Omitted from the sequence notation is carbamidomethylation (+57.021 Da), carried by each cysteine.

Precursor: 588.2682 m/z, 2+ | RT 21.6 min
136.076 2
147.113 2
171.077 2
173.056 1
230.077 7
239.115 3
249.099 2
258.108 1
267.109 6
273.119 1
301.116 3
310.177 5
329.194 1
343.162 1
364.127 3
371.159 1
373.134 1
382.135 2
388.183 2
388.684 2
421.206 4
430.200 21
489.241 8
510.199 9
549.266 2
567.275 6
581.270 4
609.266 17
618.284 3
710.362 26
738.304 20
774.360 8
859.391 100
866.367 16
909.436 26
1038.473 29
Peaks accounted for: 136.076 = immonium Y | 147.113 = y1 | 239.115 = a2 | 249.099 = b2-H2O | 258.108 = int. EQ | 267.109 = b2 | 310.177 = y2 | 343.162 = int. DQV | 364.127 = b3-H2O | 373.134 = int. EDQ | 382.135 = b3 | 421.206 = y3-NH3 | 510.199 = b4 | 549.266 = y4-H2O | 567.275 = y4 | 581.270 = a5 | 609.266 = b5 | 738.304 = b6 | 866.367 = b7 | 909.436 = y7 | 1038.473 = y8
Interpretation: HEDQVEQYK (99%)
Monoisotopic mass: 1174.5255 Da | Mass error: -3.1 ppm | Share of listed intensity explained: 46% | Protein: Prelamin-A/C (LMNA, P02545) | Protein's organism: Homo sapiens | Peptide ends: one end was not made by the enzyme | Residues the ladder does not order: none

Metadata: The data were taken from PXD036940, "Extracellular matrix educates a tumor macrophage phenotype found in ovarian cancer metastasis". In terms of species, the sample is from Homo sapiens. Experimental condition: clinical group: ovarian cancer metastasis; extract: ECM enrichment, urea solubilization, trypsin digest. Cleavage enzyme: trypsin. Acquisition was done on Q Exactive.